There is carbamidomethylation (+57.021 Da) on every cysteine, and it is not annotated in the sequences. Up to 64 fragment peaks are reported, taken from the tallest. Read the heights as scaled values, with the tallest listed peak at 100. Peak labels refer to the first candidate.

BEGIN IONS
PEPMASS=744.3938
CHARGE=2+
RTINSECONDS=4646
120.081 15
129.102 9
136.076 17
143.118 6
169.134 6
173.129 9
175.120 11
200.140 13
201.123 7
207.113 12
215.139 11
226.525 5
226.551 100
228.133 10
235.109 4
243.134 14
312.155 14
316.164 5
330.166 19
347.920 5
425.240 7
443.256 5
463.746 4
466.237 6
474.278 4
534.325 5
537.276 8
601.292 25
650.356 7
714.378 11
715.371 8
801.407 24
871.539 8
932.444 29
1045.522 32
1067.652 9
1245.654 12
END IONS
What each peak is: 175.12 -> y_1 +R, 601.29 -> y_5, 714.38 -> y_6 +L, 801.41 -> y_7 +S, 932.44 -> y_8 +M, 1045.52 -> y_9 +L, 1245.65 -> y_11 +SI, 243.13 -> b_2 +IE, 330.17 -> b_3 +S, 443.26 -> b_4 +I, 312.16 -> b_3-H2O, 425.24 -> b_4-H2O, 215.14 -> a_2, 173.13 -> int SI-CO, 201.12 -> int SI
Potential peptides:
1. IESILMSLPEEAR (confident)
Matched intensity: 46%
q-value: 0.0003
Protein match: coproporphyrinogen oxidase (FOMPIDRAFT_1025739, S8FAB7)
Position in protein: 322-334
Observed mass: 1486.773 Da

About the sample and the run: Species: Fomitopsis pinicola. Digestion was done with trypsin. The instrument used was Orbitrap Exploris 480.